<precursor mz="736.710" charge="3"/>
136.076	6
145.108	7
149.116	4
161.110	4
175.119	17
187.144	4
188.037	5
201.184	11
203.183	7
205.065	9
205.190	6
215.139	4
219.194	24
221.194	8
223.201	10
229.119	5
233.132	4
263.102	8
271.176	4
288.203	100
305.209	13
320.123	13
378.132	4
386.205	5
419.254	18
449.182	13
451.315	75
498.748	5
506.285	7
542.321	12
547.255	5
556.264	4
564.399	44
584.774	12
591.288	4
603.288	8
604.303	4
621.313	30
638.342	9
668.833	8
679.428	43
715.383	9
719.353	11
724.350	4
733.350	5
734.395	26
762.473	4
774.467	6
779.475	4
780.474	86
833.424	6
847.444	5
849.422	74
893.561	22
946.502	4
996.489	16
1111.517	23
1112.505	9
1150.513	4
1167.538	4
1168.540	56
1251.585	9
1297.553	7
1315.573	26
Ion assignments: y1 +K[iTRAQ8plex] 451.315, y2 +I 564.399, y3 +D 679.428, y4 +T 780.474, y5 +I 893.561, b1 +[iTRAQ8plex]-N 419.254, b2 +S 506.285, b3 +D 621.313, b4 +L 734.395, b5 +D 849.422, b6 +F 996.489, b7 +D 1111.517, b8 +G 1168.540, b9 +M[Oxidation] 1315.573, b9-H2O 1297.553, p-CH4SO+++ 715.383, int. IT-CO 187.144, int. GM[Oxidation] 205.065, int. IT 215.139, int. DL 229.119, int. DF 263.102, int. FDG 320.123, whole tag 305.209
Match: [iTRAQ8plex]-NSDLDFDGM[Oxidation]ITDIK[iTRAQ8plex] - very high, 99%
Molecular formula: C81[13C]14H154N22[15N]2O33S | Backbone bonds with an ion: 13 of 13 | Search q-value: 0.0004 | Order taken from the database: none

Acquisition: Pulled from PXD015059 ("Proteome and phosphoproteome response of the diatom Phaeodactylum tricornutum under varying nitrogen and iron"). The sample derives from Phaeodactylum tricornutum. The sample: material: cells. Proteolysis was carried out with trypsin. The experiment used LTQ Orbitrap Velos as its mass spectrometer.